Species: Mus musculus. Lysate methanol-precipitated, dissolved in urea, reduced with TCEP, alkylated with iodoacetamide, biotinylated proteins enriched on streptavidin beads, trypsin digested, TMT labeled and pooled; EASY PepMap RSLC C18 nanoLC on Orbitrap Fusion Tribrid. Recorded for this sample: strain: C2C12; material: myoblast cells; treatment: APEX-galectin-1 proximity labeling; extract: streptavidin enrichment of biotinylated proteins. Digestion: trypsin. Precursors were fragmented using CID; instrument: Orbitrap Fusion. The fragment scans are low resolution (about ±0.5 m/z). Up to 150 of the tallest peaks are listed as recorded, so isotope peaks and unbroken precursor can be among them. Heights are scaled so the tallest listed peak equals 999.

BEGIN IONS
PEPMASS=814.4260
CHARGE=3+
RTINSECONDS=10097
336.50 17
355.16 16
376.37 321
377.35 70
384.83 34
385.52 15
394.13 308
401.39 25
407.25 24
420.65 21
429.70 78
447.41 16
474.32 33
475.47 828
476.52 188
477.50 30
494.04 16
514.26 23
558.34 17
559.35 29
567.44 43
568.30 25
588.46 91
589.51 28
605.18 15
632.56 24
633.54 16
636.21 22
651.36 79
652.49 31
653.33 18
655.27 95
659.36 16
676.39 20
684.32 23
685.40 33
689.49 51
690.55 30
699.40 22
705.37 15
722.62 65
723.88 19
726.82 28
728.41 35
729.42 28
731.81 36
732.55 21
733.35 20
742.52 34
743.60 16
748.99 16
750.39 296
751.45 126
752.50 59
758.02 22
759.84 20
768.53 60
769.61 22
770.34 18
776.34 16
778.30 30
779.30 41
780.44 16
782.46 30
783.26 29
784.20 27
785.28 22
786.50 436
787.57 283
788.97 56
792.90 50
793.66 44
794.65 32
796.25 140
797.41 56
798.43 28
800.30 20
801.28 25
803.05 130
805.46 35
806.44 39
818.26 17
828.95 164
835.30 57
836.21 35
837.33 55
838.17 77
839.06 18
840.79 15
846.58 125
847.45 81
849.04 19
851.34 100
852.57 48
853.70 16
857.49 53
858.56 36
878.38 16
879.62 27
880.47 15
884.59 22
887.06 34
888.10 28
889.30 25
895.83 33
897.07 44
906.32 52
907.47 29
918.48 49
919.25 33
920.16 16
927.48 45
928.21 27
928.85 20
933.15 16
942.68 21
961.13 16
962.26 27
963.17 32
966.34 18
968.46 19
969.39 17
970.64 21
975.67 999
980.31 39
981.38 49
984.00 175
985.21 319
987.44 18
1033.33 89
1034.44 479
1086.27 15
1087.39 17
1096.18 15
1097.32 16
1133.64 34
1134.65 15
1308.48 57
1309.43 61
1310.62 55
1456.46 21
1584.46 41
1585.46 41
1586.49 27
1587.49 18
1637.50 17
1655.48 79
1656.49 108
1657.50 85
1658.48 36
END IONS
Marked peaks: 376.37 [y1], 377.35 [y1 isotope], 394.13 [y5++], 407.25 [b3], 475.47 [y2], 476.52 [y2 isotope], 588.46 [y3], 589.51 [y3 isotope], 651.36 [b5], 652.49 [b5 isotope], 655.27 [b11++], 689.49 [y4], 690.55 [y4 isotope], 750.39 [b6], 751.45 [b6 isotope], 768.53 [y5-H2O], 786.50 [y5], 787.57 [y5 isotope], 796.25 [y12++], 846.58 [y13++], 851.34 [b7], 857.49 [y6], 858.56 [y6 isotope], 984.00 [b17++], 1033.33 [b18++], 1133.64 [y8], 1134.65 [y8 isotope], 1308.48 [b11]
First choice: FVC[Carbamidomethyl]MLVTEDNVFEAPTLVK[TMT6plex], 0.99
Molecular formula: C108[13C]4H178N23[15N]O32S2; Bond coverage: 11 of 18; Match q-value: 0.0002; Protein match: CD166 antigen (Alcam, Q61490); Location: 111-129; Protein's organism: Mus musculus; Precursor neutral mass: 2440.256 Da; Residues the ladder does not order: F1-C3, M4-L5, E8-V11, F12-E13